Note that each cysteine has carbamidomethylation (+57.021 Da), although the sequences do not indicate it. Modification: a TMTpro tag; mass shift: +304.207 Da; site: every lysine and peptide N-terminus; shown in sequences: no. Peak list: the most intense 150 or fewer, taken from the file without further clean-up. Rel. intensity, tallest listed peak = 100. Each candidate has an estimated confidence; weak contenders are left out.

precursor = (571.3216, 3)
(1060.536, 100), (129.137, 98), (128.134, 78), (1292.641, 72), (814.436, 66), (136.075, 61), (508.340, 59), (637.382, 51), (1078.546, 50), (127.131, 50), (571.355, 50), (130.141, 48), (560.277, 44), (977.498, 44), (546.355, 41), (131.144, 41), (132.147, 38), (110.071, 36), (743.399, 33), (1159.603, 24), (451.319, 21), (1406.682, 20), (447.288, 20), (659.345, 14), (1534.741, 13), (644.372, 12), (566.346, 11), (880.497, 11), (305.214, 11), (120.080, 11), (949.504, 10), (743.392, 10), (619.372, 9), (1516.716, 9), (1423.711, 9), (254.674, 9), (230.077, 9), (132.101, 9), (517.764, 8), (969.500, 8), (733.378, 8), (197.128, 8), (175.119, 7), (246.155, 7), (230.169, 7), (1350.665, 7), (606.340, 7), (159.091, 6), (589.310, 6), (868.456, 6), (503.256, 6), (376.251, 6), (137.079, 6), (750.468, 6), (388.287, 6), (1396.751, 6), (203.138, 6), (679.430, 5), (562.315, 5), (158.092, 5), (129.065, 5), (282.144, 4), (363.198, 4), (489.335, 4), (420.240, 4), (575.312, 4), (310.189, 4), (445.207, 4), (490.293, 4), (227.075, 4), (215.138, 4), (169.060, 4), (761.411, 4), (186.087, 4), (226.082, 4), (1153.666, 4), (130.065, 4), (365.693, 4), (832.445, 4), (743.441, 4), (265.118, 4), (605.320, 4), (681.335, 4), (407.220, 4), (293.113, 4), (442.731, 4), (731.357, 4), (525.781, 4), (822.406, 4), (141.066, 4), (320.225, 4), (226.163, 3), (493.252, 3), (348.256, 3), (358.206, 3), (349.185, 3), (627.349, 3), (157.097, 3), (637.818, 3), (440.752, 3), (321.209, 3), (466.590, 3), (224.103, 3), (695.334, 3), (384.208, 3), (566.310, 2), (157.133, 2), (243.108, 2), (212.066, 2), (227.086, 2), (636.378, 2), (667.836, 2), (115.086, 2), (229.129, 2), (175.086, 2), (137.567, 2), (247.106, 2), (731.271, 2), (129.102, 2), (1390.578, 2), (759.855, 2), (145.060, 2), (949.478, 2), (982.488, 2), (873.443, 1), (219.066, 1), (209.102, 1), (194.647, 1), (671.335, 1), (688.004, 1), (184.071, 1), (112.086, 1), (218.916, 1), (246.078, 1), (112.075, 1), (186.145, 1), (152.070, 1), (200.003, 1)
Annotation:
175.12  y1
246.16  y2
644.37  y6
743.44  y7
880.50  y8
440.75  y8 2+
420.24  b1
605.32  b3
733.38  b4
832.45  b5
969.50  b6
158.09  y1-NH3
229.13  y2-NH3
627.35  y6-NH3
814.44  b5-H2O
525.78  b7-H2O 2+
110.07  H immonium
112.09  R-NH3 immonium
305.21  intact tag
127.13  tag reporter
128.13  tag reporter
129.14  tag reporter
130.14  tag reporter
131.14  tag reporter
132.15  tag reporter
Best hit: DGQQVHVGEVLAR
Probability correct: 0.90
Mods: only the fixed ones
Molecular formula: C67[13C]7H123N21[15N]2O23
Monoisotopic mass: 1710.9338 Da
Error: +5.4 ppm
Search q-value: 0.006
Observed mass: 1710.943 Da
Residues the ladder does not order: G2-Q3, G8-L11

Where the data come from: The proteins were cleaved with trypsin. Source instrument: Orbitrap Exploris 480. Fragment m/z values are singly charged equivalents where a charge could be assigned, and as recorded otherwise.